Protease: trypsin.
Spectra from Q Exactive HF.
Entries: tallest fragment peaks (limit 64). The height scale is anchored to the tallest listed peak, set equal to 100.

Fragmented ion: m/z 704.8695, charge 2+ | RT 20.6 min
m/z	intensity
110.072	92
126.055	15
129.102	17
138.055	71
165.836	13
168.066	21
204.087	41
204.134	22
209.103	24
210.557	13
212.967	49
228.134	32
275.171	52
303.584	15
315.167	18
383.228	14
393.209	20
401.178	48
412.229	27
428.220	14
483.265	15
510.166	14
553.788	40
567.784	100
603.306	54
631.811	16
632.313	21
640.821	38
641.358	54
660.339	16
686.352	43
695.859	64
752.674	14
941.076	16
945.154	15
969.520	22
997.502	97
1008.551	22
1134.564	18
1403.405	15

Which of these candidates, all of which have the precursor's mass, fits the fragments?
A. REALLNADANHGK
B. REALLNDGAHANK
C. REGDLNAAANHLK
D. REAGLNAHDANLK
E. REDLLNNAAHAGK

Which one? E, REDLLNNAAHAGK.

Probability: 99%
Fragment ions:
* 110.072 = immonium H
* 129.102 = y1-H2O
* 204.134 = y2
* 209.103 = int. AH
* 228.134 = int. LN
* 275.171 = y3
* 401.178 = b3
* 412.229 = y4
* 428.220 = b7^2
* 483.265 = y5
* 553.788 = y11-NH3^2
* 567.784 = b10^2
* 603.306 = b11^2
* 631.811 = b12^2
* 632.313 = b12^2 13C
* 695.859 = prec-H2O^2
* 997.502 = b9
* 1008.551 = y10
* 1134.564 = b10